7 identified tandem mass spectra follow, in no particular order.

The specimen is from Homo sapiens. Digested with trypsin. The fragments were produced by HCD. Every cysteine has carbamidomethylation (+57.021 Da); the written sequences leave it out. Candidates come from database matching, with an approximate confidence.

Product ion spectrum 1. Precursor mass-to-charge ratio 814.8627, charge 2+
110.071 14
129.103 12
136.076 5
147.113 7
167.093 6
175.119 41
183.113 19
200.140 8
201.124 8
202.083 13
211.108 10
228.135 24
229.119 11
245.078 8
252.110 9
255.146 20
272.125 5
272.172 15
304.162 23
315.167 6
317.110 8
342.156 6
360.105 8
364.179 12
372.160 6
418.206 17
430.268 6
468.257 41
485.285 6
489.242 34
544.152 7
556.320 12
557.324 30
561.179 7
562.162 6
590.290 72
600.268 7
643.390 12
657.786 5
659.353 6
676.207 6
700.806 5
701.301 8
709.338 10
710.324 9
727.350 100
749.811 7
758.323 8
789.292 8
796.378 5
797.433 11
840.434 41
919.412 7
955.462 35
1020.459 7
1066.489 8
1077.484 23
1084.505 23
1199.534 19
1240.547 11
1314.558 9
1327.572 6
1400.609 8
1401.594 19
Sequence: LNSN[+0.9840]DEDIHTANER (confidence 99%)
From protein: Argininosuccinate lyase (ASL, P04424)
Species: Homo sapiens
Precursor neutral mass: 1627.711 Da
Order not fixed by the main ion series: none
What each peak is:
110.071 14 imm. H
129.103 12 none
136.076 5 none
147.113 7 none
167.093 6 none
175.119 41 y1
183.113 19 none
200.140 8 a2
201.124 8 int. DI-CO
202.083 13 int. NS
211.108 10 b2-NH3
228.135 24 b2
229.119 11 int. DI
245.078 8 int. DE
252.110 9 none
255.146 20 none
272.125 5 none
272.172 15 none
304.162 23 y2
315.167 6 b3
317.110 8 int. NSN[+0.9840]
342.156 6 none
360.105 8 int. N[+0.9840]DE
364.179 12 none
372.160 6 none
418.206 17 y3
430.268 6 none
468.257 41 none
485.285 6 none
489.242 34 y4
544.152 7 none
556.320 12 none
557.324 30 none
561.179 7 none
562.162 6 none
590.290 72 y5
600.268 7 y10++
643.390 12 none
657.786 5 y11++
659.353 6 none
676.207 6 none
700.806 5 none
701.301 8 y12++
709.338 10 y6-H2O
710.324 9 y6-NH3
727.350 100 y6
749.811 7 y13-NH3++
758.323 8 y13++
789.292 8 b7
796.378 5 none
797.433 11 none
840.434 41 y7
919.412 7 none
955.462 35 y8
1020.459 7 none
1066.489 8 y9-H2O
1077.484 23 none
1084.505 23 y9
1199.534 19 y10
1240.547 11 none
1314.558 9 y11
1327.572 6 none
1400.609 8 none
1401.594 19 y12

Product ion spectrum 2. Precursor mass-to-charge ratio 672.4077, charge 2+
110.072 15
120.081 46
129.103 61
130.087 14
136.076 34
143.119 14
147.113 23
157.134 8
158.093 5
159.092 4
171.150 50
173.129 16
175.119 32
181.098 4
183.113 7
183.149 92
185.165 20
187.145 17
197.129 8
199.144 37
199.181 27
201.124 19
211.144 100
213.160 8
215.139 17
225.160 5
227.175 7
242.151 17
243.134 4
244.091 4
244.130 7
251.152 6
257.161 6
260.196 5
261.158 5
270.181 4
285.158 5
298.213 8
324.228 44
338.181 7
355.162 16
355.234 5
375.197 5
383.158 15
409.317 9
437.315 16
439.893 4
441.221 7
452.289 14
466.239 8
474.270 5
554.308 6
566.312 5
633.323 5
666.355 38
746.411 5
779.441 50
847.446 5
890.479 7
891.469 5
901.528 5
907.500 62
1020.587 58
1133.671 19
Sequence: LPILQLTVQYR (confidence 99%)
From protein: Probable helicase senataxin (SETX, Q7Z333)
Species: Homo sapiens
Precursor neutral mass: 1342.801 Da
Order not fixed by the main ion series: L1-P2, T7-V8
What each peak is:
110.072 15 none
120.081 46 none
129.103 61 none
130.087 14 none
136.076 34 imm. Y
143.119 14 none
147.113 23 none
157.134 8 none
158.093 5 y1-NH3
159.092 4 none
171.150 50 none
173.129 16 int. TV-CO
175.119 32 y1
181.098 4 none
183.113 7 int. TV-H2O
183.149 92 a2
185.165 20 none
187.145 17 int. LT-CO
197.129 8 int. LT-H2O
199.144 37 none
199.181 27 int. IL-CO
201.124 19 int. TV
211.144 100 b2
213.160 8 none
215.139 17 int. LT
225.160 5 none
227.175 7 int. IL
242.151 17 int. LQ
243.134 4 none
244.091 4 none
244.130 7 none
251.152 6 none
257.161 6 none
260.196 5 none
261.158 5 none
270.181 4 none
285.158 5 none
298.213 8 none
324.228 44 b3
338.181 7 y2
355.162 16 none
355.234 5 int. ILQ
375.197 5 none
383.158 15 none
409.317 9 a4
437.315 16 b4
439.893 4 none
441.221 7 none
452.289 14 int. PILQ
466.239 8 y3
474.270 5 none
554.308 6 none
566.312 5 none
633.323 5 none
666.355 38 y5
746.411 5 none
779.441 50 y6
847.446 5 none
890.479 7 y7-NH3
891.469 5 none
901.528 5 none
907.500 62 y7
1020.587 58 y8
1133.671 19 y9

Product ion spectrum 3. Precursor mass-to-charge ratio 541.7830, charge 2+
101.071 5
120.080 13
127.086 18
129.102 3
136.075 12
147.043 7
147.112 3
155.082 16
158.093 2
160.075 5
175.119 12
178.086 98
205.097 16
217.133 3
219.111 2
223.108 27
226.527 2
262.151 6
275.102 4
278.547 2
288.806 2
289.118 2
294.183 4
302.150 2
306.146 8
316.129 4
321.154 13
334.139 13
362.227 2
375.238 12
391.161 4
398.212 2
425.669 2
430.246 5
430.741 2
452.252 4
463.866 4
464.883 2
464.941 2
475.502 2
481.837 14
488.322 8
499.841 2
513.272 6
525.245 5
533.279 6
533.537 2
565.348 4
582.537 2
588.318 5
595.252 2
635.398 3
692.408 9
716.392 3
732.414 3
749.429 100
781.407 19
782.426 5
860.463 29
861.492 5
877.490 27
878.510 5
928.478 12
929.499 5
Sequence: [+42.0106]-YQGGFLISR (confidence 99%)
From protein: Puromycin-sensitive aminopeptidase (NPEPPS, P55786)
Species: Homo sapiens
Precursor neutral mass: 1081.551 Da
Order not fixed by the main ion series: G4-F5
What each peak is:
101.071 5 imm. Q
120.080 13 imm. F
127.086 18 none
129.102 3 none
136.075 12 imm. Y
147.043 7 none
147.112 3 none
155.082 16 none
158.093 2 y1-NH3
160.075 5 none
175.119 12 y1
178.086 98 a1
205.097 16 int. GF
217.133 3 none
219.111 2 none
223.108 27 none
226.527 2 none
262.151 6 y2
275.102 4 none
278.547 2 none
288.806 2 none
289.118 2 none
294.183 4 none
302.150 2 none
306.146 8 a2
316.129 4 b2-H2O
321.154 13 none
334.139 13 b2
362.227 2 none
375.238 12 y3
391.161 4 b3
398.212 2 none
425.669 2 none
430.246 5 y8-H2O++
430.741 2 y8-NH3++
452.252 4 none
463.866 4 none
464.883 2 none
464.941 2 none
475.502 2 none
481.837 14 none
488.322 8 y4
499.841 2 none
513.272 6 none
525.245 5 none
533.279 6 parent-NH3++
533.537 2 none
565.348 4 none
582.537 2 none
588.318 5 none
595.252 2 b5
635.398 3 none
692.408 9 y6
716.392 3 none
732.414 3 none
749.429 100 y7
781.407 19 none
782.426 5 none
860.463 29 y8-NH3
861.492 5 none
877.490 27 y8
878.510 5 none
928.478 12 none
929.499 5 none

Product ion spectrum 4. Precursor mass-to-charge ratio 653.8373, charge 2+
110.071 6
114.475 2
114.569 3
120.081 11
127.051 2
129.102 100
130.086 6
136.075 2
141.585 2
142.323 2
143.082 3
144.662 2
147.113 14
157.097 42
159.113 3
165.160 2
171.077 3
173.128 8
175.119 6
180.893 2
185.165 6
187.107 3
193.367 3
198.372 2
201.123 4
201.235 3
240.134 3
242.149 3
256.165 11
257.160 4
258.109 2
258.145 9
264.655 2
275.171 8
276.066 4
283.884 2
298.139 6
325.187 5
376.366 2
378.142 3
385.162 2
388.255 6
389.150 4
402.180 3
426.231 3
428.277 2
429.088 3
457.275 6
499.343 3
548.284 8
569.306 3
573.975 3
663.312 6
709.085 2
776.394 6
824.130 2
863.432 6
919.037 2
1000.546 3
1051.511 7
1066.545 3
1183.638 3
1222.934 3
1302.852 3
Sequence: [+43.0058]-IVSTSLDCLQK (confidence 99%)
From protein: Brefeldin A-inhibited guanine nucleotide-exchange protein 1 (ARFGEF1, Q9Y6D6)
Species: Homo sapiens
Precursor neutral mass: 1305.660 Da
Order not fixed by the main ion series: S3-T4
What each peak is:
110.071 6 none
114.475 2 none
114.569 3 none
120.081 11 none
127.051 2 none
129.102 100 a1
130.086 6 y1-NH3
136.075 2 none
141.585 2 none
142.323 2 none
143.082 3 none
144.662 2 none
147.113 14 y1
157.097 42 b1
159.113 3 int. VS-CO
165.160 2 none
171.077 3 none
173.128 8 int. SL-CO
175.119 6 none
180.893 2 none
185.165 6 none
187.107 3 int. VS
193.367 3 none
198.372 2 none
201.123 4 int. SL
201.235 3 none
240.134 3 none
242.149 3 int. LQ
256.165 11 b2
257.160 4 y2-H2O
258.109 2 none
258.145 9 y2-NH3
264.655 2 none
275.171 8 y2
276.066 4 int. DC
283.884 2 none
298.139 6 none
325.187 5 b3-H2O
376.366 2 none
378.142 3 none
385.162 2 none
388.255 6 y3
389.150 4 int. LDC
402.180 3 int. CLQ
426.231 3 b4-H2O
428.277 2 none
429.088 3 none
457.275 6 none
499.343 3 none
548.284 8 y4
569.306 3 none
573.975 3 none
663.312 6 y5
709.085 2 none
776.394 6 y6
824.130 2 none
863.432 6 y7
919.037 2 none
1000.546 3 none
1051.511 7 y9
1066.545 3 none
1183.638 3 none
1222.934 3 none
1302.852 3 none

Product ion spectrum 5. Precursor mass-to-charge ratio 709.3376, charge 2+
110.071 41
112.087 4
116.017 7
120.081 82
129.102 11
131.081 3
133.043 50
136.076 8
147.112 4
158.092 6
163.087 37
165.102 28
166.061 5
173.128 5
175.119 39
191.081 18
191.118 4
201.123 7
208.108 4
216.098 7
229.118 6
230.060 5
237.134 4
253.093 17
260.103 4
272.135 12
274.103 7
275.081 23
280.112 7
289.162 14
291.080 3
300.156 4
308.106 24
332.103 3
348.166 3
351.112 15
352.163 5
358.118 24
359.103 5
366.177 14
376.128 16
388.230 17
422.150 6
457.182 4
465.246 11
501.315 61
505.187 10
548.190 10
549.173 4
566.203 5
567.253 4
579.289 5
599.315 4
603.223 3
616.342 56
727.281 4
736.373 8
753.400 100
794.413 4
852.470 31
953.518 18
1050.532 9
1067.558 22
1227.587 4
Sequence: [+43.0058]-FCNTVHDIVNR (confidence 99%)
From protein: Cleavage and polyadenylation specificity factor subunit 3 (CPSF3, Q9UKF6)
Species: Homo sapiens
Precursor neutral mass: 1416.661 Da
Order not fixed by the main ion series: none
What each peak is:
110.071 41 imm. H
112.087 4 imm. R-NH3
116.017 7 none
120.081 82 imm. F
129.102 11 none
131.081 3 none
133.043 50 imm. C(cam)
136.076 8 none
147.112 4 none
158.092 6 y1-NH3
163.087 37 a1
165.102 28 none
166.061 5 none
173.128 5 int. TV-CO
175.119 39 y1
191.081 18 b1
191.118 4 none
201.123 7 int. TV
208.108 4 none
216.098 7 int. NT
229.118 6 int. DI
230.060 5 none
237.134 4 int. VH
253.093 17 int. HD
260.103 4 none
272.135 12 y2-NH3
274.103 7 none
275.081 23 int. CN
280.112 7 none
289.162 14 y2
291.080 3 none
300.156 4 none
308.106 24 none
332.103 3 none
348.166 3 none
351.112 15 b2
352.163 5 int. VHD
358.118 24 int. CNT-H2O
359.103 5 none
366.177 14 int. HDI
376.128 16 int. CNT
388.230 17 y3
422.150 6 none
457.182 4 none
465.246 11 int. VHDI
501.315 61 y4
505.187 10 none
548.190 10 b4-H2O
549.173 4 b4-NH3
566.203 5 b4
567.253 4 none
579.289 5 none
599.315 4 y5-NH3
603.223 3 none
616.342 56 y5
727.281 4 none
736.373 8 y6-NH3
753.400 100 y6
794.413 4 none
852.470 31 y7
953.518 18 y8
1050.532 9 y9-NH3
1067.558 22 y9
1227.587 4 y10

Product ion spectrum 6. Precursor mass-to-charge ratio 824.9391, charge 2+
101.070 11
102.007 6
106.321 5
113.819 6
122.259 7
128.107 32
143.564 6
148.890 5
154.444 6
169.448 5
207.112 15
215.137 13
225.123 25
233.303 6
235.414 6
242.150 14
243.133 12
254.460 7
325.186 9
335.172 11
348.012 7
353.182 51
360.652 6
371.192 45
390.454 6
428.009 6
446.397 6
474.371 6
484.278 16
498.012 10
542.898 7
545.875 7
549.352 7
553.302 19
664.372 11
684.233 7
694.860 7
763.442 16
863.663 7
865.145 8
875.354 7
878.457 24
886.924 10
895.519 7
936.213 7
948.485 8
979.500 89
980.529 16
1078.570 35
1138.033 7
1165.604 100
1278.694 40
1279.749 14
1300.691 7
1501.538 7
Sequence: [+42.0106]-LSQLSVTDVTTSSLR (confidence 99%)
Precursor neutral mass: 1647.864 Da
Order not fixed by the main ion series: L1-S2, T10-R15
What each peak is:
101.070 11 imm. Q
102.007 6 none
106.321 5 none
113.819 6 none
122.259 7 none
128.107 32 a1
143.564 6 none
148.890 5 none
154.444 6 none
169.448 5 none
207.112 15 none
215.137 13 a2
225.123 25 b2-H2O
233.303 6 none
235.414 6 none
242.150 14 int. QL
243.133 12 b2
254.460 7 none
325.186 9 none
335.172 11 none
348.012 7 none
353.182 51 b3-H2O
360.652 6 none
371.192 45 b3
390.454 6 none
428.009 6 none
446.397 6 none
474.371 6 none
484.278 16 b4
498.012 10 none
542.898 7 none
545.875 7 none
549.352 7 none
553.302 19 b5-H2O
664.372 11 y6
684.233 7 none
694.860 7 y13-H2O++
763.442 16 y7
863.663 7 none
865.145 8 none
875.354 7 none
878.457 24 y8
886.924 10 none
895.519 7 none
936.213 7 none
948.485 8 none
979.500 89 y9
980.529 16 none
1078.570 35 y10
1138.033 7 none
1165.604 100 y11
1278.694 40 y12
1279.749 14 none
1300.691 7 none
1501.538 7 none

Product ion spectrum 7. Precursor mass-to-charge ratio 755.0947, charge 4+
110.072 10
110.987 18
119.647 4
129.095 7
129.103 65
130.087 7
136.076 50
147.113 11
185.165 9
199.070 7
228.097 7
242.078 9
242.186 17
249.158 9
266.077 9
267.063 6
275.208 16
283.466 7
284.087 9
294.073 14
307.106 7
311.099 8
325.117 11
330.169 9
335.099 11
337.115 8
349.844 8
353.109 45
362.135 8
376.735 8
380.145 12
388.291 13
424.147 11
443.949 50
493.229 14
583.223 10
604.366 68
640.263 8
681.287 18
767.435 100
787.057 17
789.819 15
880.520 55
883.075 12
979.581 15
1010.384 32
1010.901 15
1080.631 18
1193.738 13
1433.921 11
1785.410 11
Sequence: ENSANCPMMHQEHEELTVLYSELKK (confidence 90%)
From protein: Fc receptor-like protein 3 (FCRL3, Q96P31)
Species: Homo sapiens
Precursor neutral mass: 3016.350 Da
Order not fixed by the main ion series: E1-E15, S21-E22
What each peak is:
110.072 10 imm. H
110.987 18 none
119.647 4 none
129.095 7 none
129.103 65 y1-H2O
130.087 7 y1-NH3
136.076 50 imm. Y
147.113 11 y1
185.165 9 none
199.070 7 none
228.097 7 none
242.078 9 none
242.186 17 int. LK
249.158 9 none
266.077 9 none
267.063 6 none
275.208 16 y2
283.466 7 none
284.087 9 none
294.073 14 none
307.106 7 none
311.099 8 none
325.117 11 none
330.169 9 int. SEL
335.099 11 none
337.115 8 none
349.844 8 none
353.109 45 none
362.135 8 int. YSE-H2O
376.735 8 none
380.145 12 int. YSE
388.291 13 y3
424.147 11 none
443.949 50 none
493.229 14 int. LYSE
583.223 10 none
604.366 68 y5
640.263 8 none
681.287 18 none
767.435 100 y6
787.057 17 none
789.819 15 none
880.520 55 y7
883.075 12 none
979.581 15 y8
1010.384 32 none
1010.901 15 b17-H2O++
1080.631 18 y9
1193.738 13 y10
1433.921 11 none
1785.410 11 none